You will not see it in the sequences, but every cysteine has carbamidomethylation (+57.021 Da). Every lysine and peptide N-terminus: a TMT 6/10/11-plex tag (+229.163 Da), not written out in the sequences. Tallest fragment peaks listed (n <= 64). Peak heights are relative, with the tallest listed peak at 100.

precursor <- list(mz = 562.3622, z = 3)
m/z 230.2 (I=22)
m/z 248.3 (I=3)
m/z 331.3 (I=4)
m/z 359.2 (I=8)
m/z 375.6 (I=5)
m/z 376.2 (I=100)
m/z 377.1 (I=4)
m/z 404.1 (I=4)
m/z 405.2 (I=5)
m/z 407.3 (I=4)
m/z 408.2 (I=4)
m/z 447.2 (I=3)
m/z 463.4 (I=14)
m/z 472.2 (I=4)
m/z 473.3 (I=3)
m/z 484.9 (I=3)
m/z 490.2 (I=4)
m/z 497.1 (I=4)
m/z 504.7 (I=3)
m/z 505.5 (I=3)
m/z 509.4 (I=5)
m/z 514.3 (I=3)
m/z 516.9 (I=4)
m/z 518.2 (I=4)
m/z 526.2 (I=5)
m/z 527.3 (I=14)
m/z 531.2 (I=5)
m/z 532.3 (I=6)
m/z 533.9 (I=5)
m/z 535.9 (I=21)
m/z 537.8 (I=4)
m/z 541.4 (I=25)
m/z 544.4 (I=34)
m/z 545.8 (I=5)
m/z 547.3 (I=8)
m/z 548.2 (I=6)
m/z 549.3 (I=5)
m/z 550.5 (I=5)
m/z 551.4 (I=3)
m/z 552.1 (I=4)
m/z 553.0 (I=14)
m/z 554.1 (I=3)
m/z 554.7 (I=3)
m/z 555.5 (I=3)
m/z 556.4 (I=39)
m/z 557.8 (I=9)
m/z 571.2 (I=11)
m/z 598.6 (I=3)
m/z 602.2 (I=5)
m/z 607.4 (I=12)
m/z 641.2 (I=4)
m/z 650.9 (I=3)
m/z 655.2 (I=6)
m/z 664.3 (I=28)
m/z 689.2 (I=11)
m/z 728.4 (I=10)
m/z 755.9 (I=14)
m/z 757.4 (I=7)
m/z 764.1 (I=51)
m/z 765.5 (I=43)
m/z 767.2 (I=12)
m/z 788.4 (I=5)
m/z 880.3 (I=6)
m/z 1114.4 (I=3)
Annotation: 359.2 -> b(1) or y(1)-NH3, 376.2 -> y(1), 377.1 -> y(1) M+1, 472.2 -> b(2), 490.2 -> b(7) 2+, 509.4 -> y(7) 2+, 514.3 -> y(2)-H2O, 532.3 -> y(2), 556.4 -> precursor-H2O 3+, 557.8 -> y(8) 2+, 571.2 -> b(3), 607.4 -> y(9) 2+, 664.3 -> y(10) 2+, 689.2 -> y(4)-NH3, 767.2 -> b(5), 880.3 -> b(6)
Likeliest peptide: EIVPVLVSSRK
Probability correct: 99%
Close rivals: none in contention
PTMs: only the fixed ones
Elemental formula: C71[13C]8H139N17[15N]2O20
Calculated monoisotopic mass: 1684.0653 Da
Intensity explained: 38%
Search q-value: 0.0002
Measured neutral mass: 1684.065 Da

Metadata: The sample under study is from Mus musculus. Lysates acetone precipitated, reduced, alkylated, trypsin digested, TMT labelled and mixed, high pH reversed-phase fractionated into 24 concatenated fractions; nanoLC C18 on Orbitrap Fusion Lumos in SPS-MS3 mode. For digestion, trypsin was used. Precursors were fragmented using CID. Fragment tolerance: 0.5 m/z.